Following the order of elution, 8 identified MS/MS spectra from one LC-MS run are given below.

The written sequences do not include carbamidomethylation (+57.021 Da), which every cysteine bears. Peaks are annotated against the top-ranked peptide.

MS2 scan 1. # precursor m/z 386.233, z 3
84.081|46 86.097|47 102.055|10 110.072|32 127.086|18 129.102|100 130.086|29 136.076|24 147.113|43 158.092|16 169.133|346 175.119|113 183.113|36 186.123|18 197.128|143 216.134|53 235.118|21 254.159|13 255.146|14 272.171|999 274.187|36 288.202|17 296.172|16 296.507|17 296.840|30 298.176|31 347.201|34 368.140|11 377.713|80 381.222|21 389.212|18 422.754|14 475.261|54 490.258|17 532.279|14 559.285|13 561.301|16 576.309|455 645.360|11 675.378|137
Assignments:
84.081: Imm-K-NH3
86.097: Imm-L/I
110.072: Imm-H
129.102: y1-H2O
130.086: y1-NH3
147.113: y1
216.134: b2
381.222: y3
422.754: y8 2+
490.258: b5-NH3
645.360: b7-H2O
First choice: SKPPPGVIPHK (confidence 90%)
Molecular formula: C54H89N15O13
Cleavages seen: 4 of 10

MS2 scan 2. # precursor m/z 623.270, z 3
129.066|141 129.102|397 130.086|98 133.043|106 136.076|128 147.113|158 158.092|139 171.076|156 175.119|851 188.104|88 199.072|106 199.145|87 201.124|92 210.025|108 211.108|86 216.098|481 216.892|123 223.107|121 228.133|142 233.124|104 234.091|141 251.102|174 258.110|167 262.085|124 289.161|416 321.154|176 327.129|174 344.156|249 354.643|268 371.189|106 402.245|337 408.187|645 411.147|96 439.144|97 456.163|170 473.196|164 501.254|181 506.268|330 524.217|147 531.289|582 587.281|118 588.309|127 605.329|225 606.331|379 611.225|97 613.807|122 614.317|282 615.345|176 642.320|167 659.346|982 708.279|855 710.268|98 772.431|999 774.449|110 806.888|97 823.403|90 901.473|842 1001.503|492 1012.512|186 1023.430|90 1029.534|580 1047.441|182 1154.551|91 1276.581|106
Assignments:
129.102: y1-H2O
130.086: y1-NH3
133.043: a1
147.113: y1
234.091: a2
262.085: b2
354.643: y6 2+
524.217: b10 2+
611.225: y5
708.279: y6
1023.430: y9
1047.441: b10
First choice: CTSDKPGVSDIPCCSGK (confidence 90%)
Molecular formula: C73H122N22O29S3
Cleavages seen: 6 of 16

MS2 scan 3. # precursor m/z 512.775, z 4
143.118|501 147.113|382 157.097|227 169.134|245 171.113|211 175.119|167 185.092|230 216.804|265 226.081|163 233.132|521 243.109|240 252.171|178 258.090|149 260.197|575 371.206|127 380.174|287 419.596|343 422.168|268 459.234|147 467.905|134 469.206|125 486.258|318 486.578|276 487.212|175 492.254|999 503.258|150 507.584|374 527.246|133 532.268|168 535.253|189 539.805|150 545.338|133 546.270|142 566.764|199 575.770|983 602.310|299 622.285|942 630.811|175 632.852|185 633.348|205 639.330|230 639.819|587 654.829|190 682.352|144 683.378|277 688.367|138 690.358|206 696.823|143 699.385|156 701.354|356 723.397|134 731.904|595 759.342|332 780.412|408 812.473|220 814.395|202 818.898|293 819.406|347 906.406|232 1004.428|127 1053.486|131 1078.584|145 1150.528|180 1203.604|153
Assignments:
147.113: y1
157.097: a2
185.092: b2
260.197: y2
469.206: b5-H2O
487.212: b5
539.805: y9 2+
632.852: y11 2+
683.378: y12 2+
723.397: y13-NH3 2+
731.904: y13 2+
First choice: SPSSQVPTSVHELRPADIK (confidence 90%)
Molecular formula: C88H146N26O30
Cleavages seen: 8 of 18
Likely also present: M(ox)IKPFFHSLCDK (3+, m/z 513.59): y3 422.168, y4 535.253, y5 622.285, y6 759.342, b6 780.412, y8 1053.486, y9 1150.528

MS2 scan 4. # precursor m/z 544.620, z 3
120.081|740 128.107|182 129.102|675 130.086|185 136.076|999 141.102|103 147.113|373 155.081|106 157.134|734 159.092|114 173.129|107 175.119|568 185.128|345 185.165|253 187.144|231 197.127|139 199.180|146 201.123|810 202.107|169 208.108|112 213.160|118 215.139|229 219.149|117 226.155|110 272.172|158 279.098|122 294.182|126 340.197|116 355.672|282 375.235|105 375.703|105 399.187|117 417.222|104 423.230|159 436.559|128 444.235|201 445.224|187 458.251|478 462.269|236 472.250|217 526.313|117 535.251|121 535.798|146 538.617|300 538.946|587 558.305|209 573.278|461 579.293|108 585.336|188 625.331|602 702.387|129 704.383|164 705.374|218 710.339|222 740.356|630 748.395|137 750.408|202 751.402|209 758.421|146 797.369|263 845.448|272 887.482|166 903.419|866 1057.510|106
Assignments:
120.081: Imm-F
159.092: Imm-W
175.119: y1
208.108: b2-H2O
272.172: y2
355.672: y5 2+
399.187: y6 2+
436.559: y10 3+
444.235: b4-H2O
445.224: b4-NH3
458.251: y3
538.617: precursor-H2O 3+
538.946: precursor-NH3 3+
558.305: b5-NH3
573.278: y4
579.293: b10-NH3 2+
704.383: b6-H2O
705.374: b6-NH3
710.339: y5
797.369: y6
First choice: QPVHIFLSHDWPR (confidence 99%)
Molecular formula: C77H110N22O18
Cleavages seen: 7 of 12

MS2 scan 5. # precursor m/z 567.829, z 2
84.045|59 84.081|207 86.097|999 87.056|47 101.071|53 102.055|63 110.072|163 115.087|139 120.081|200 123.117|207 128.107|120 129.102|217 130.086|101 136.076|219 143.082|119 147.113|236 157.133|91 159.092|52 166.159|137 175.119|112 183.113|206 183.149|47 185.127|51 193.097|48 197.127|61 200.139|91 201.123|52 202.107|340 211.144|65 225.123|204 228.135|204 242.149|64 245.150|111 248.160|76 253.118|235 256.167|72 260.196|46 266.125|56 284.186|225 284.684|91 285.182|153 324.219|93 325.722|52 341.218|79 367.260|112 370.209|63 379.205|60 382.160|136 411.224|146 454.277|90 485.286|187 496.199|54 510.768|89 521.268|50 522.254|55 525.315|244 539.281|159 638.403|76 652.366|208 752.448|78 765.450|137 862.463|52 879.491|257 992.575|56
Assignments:
84.045: Imm-Q-NH3
84.081: Imm-K-NH3
86.097: Imm-L/I
87.056: Imm-N
101.071: Imm-Q
115.087: a2
129.102: y1-H2O
130.086: y1-NH3
136.076: Imm-Y
143.082: b2
147.113: y1
248.160: y2
256.167: b3
341.218: internal-INL
370.209: b4
411.224: y3
521.268: y4-H2O
522.254: y4-NH3
539.281: y4
652.366: y5
765.450: y6
862.463: y7-NH3
879.491: y7
992.575: y8
First choice: AAINLIQYTK (confidence 99%)
Molecular formula: C52H87N13O15
Cleavages seen: 8 of 9

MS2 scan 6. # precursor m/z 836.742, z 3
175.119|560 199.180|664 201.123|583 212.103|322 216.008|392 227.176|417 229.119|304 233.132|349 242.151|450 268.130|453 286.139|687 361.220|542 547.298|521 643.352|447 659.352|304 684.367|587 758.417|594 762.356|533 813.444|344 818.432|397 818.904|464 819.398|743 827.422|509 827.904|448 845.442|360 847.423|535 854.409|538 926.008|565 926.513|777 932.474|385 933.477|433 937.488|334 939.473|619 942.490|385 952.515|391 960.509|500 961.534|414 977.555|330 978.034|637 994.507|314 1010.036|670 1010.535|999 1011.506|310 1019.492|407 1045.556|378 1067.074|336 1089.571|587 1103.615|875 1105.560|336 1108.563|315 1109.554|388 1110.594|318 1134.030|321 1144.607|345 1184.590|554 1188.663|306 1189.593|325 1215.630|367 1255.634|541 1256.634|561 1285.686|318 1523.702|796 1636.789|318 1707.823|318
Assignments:
175.119: y1
242.151: b3
361.220: y3
547.298: y4
684.367: y5
762.356: y12 2+
818.904: y13 2+
847.423: y6
854.409: y14 2+
939.473: y16 2+
942.490: y7-H2O
960.509: y7
1019.492: y17 2+
1134.030: y20 2+
1189.593: y9
1523.702: y12
1636.789: y13
1707.823: y14
First choice: AAVGTACGLALGNYNDLYHWSVR (confidence 99%)
Molecular formula: C111H166N32O33S
Cleavages seen: 13 of 22

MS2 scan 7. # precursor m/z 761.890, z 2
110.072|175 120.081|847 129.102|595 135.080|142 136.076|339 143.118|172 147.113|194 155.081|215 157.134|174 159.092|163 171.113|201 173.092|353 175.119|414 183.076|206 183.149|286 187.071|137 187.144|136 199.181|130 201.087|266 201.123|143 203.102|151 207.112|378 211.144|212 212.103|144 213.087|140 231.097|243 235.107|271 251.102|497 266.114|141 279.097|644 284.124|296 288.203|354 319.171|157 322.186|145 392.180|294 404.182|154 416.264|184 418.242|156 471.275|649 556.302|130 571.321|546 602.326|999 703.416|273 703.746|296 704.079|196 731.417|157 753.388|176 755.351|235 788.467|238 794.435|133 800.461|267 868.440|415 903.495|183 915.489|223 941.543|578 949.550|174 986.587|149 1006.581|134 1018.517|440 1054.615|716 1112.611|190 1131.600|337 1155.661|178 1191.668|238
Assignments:
136.076: Imm-Y
175.119: y1
251.102: a2
279.097: b2
319.171: y3
392.180: b3
418.242: y4
753.388: precursor-NH3 2+
788.467: y8
903.495: y9
1018.517: y10
1131.600: y11
First choice: DYLLDDGTLVVSGR (confidence 99%)
Molecular formula: C66H107N17O24
Cleavages seen: 8 of 13

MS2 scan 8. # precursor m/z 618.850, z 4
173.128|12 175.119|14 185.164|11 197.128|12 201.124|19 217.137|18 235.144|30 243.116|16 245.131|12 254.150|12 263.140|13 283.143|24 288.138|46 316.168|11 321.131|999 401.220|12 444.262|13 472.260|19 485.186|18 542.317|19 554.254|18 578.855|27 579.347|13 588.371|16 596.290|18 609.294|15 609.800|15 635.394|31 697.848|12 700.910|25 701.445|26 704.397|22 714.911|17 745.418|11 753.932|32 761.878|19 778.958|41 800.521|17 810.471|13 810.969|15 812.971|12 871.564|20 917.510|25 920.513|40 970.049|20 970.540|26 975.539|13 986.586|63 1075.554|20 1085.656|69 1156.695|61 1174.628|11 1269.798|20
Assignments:
175.119: y1
235.144: a2
245.131: b2-H2O
263.140: b2
316.168: b3-H2O
704.397: b13 2+
745.418: y13-NH3 2+
753.932: y13 2+
810.471: y14 2+
810.969: y14 2+ M+1
920.513: y16 2+
970.049: y17 2+
First choice: YVATVVGYLVVSRPFLDLAHPR (confidence 90%)
Molecular formula: C117H182N30O29
Cleavages seen: 7 of 21

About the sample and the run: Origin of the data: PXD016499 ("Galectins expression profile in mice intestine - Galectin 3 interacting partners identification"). Sample source (organism): Mus musculus. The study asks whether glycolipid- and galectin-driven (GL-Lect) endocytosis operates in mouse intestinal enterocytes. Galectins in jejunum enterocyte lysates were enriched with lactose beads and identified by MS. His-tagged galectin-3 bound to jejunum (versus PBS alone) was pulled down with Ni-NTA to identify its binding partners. Experimental condition: strain: C57BL/6; material: jejunum enterocytes. Digestion of the proteins employed trypsin. The method of fragmentation was HCD.